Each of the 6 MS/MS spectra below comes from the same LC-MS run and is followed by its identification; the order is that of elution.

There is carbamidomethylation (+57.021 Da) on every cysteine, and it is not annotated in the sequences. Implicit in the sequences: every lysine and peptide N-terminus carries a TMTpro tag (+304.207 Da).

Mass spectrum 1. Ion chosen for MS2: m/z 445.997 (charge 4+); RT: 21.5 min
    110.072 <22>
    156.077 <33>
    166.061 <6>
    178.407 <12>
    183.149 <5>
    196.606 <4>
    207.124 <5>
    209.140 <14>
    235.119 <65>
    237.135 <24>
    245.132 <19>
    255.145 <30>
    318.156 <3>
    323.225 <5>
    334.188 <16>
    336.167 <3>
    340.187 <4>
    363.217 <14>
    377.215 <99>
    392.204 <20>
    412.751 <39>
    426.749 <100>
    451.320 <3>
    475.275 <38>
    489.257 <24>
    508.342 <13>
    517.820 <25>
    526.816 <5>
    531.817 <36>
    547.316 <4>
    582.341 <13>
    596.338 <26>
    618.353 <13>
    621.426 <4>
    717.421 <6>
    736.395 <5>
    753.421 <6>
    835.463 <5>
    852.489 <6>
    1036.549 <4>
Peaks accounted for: 426.749 (b4(2+)); 377.215 (b3(2+)); 235.119 (internal PH); 475.275 (b5(2+)); 531.817 (b6(2+)); 156.077 (y1); 255.145 (y2); 596.338 (b7(2+)); 489.257 (y4); 237.135 (y2-H2O); 110.072 (imm H); 392.204 (y3); 245.132 (y4(2+)); 334.188 (internal PHV); 852.489 (b4); 753.421 (b3); 207.124 (internal PH-CO); 835.463 (b4-NH3); 736.395 (b3-NH3); 340.187 (internal PLE); 196.606 (y3(2+)); 336.167 (internal TPH); 318.156 (internal TPH-H2O)
Proposed peptide: RYEVPLETPHVH
Confidence: 0.99
Taxon: Homo sapiens
Precursor neutral mass: 1779.959 Da

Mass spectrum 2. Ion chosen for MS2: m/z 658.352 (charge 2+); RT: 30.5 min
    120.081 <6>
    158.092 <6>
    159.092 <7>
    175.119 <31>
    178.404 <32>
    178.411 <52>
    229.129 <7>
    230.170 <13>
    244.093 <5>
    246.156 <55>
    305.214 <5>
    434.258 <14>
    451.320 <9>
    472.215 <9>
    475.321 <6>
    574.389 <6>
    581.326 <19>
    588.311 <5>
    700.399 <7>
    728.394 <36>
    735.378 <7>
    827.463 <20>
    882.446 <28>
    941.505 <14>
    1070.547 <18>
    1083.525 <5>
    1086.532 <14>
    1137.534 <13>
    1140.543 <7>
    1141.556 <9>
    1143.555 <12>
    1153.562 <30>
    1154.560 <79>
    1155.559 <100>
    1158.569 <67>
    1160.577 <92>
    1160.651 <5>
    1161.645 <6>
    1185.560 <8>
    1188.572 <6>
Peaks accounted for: 246.156 (y2); 728.394 (b3); 175.119 (y1); 882.446 (y7); 827.463 (b4); 581.326 (b2); 1070.547 (b6); 434.258 (b1); 941.505 (b5); 472.215 (y4-NH3); 735.378 (y6); 229.129 (y2-NH3); 700.399 (a3); 120.081 (imm F); 158.092 (y1-NH3); 588.311 (y5); 305.214 (cleaved tag)
Proposed peptide: EFFVNEAR
Confidence: 0.99
Taxon: Homo sapiens
Precursor neutral mass: 1314.689 Da

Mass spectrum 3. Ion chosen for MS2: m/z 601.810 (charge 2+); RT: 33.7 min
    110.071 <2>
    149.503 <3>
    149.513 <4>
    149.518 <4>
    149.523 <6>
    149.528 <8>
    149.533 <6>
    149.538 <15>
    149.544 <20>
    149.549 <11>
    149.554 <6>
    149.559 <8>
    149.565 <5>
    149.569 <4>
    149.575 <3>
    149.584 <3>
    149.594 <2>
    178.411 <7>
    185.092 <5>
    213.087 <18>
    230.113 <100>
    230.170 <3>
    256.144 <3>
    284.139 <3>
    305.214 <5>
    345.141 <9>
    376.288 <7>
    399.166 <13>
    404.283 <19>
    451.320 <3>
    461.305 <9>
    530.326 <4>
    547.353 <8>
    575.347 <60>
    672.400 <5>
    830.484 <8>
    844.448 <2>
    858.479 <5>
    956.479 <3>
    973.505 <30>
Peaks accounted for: 230.113 (y2); 575.347 (b3); 973.505 (b6); 404.283 (b1); 213.087 (y2-NH3); 399.166 (internal PWD); 345.141 (y3); 461.305 (b2); 830.484 (a5); 547.353 (a3); 376.288 (a1); 305.214 (cleaved tag); 672.400 (b4); 858.479 (b5); 256.144 (internal PW-CO); 956.479 (b6-NH3); 284.139 (internal PW)
Proposed peptide: VGNPWDPN
Confidence: 0.99
Taxon: Homo sapiens
Precursor neutral mass: 1201.605 Da

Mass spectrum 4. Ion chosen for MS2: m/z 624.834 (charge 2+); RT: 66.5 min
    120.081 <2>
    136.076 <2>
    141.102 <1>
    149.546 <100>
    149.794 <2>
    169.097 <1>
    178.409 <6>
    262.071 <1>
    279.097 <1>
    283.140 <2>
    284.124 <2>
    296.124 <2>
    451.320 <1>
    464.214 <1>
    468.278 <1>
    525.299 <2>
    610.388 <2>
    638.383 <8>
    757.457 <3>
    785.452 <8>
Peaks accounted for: 638.383 (b3); 785.452 (b4); 757.457 (a4); 525.299 (b2); 610.388 (a3); 120.081 (imm F); 136.076 (imm Y); 296.124 (y2); 464.214 (y4); 279.097 (y2-NH3); 468.278 (b1)
Proposed peptide: YGLFPANY
Confidence: 0.99
Taxon: Homo sapiens
Precursor neutral mass: 1247.653 Da

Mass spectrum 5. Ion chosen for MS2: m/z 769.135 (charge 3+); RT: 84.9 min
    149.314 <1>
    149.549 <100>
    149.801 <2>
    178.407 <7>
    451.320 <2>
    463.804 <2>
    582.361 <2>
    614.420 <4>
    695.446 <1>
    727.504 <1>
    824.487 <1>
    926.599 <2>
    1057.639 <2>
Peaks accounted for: 614.420 (b3); 451.320 (y1); 582.361 (y2); 1057.639 (b7); 926.599 (b6); 727.504 (b4); 695.446 (y3); 824.487 (y4)
Proposed peptide: PLVIQAMPTLIELMK
Confidence: 0.90
Taxon: Homo sapiens
Precursor neutral mass: 2304.383 Da

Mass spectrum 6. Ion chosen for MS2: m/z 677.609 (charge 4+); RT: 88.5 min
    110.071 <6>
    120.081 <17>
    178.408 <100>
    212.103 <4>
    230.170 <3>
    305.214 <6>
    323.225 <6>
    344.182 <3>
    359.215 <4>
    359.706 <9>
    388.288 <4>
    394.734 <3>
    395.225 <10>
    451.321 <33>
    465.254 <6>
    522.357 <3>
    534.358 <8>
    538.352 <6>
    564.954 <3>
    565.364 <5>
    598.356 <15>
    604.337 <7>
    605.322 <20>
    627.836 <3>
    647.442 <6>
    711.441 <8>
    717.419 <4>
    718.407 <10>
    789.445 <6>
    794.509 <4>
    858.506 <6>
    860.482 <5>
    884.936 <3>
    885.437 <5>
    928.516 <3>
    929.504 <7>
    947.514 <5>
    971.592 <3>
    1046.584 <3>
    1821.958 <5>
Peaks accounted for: 451.321 (y1); 605.322 (b3); 120.081 (imm F); 598.356 (y2); 718.407 (b4); 711.441 (y3); 534.358 (y2-CH4SO); 929.504 (b7-H2O); 305.214 (cleaved tag); 647.442 (y3-CH4SO); 858.506 (y4); 789.445 (b5); 947.514 (b7); 860.482 (b6); 794.509 (y4-CH4SO); 971.592 (y5); 1046.584 (b8)
Proposed peptide: N[Deamidated]GQLAASVETAGDSELFLM[Oxidation]K with an M+1 precursor
Confidence: 0.85
Taxon: Homo sapiens
Precursor neutral mass: 2706.407 Da (M+1 peak)

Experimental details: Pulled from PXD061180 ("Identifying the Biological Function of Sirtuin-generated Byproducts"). Source species: Homo sapiens. The sample: strain: HCT116; material: cell lysate; extract: soluble fraction after 48-58 °C heat gradient; multiplexed treatments: water control, O-acetyl-ADP-ribose, ADP-ribose, nicotinamide, NAD, AMP (1 mM each). Proteolytic enzyme: trypsin. Measured on Orbitrap Fusion Lumos (HCD).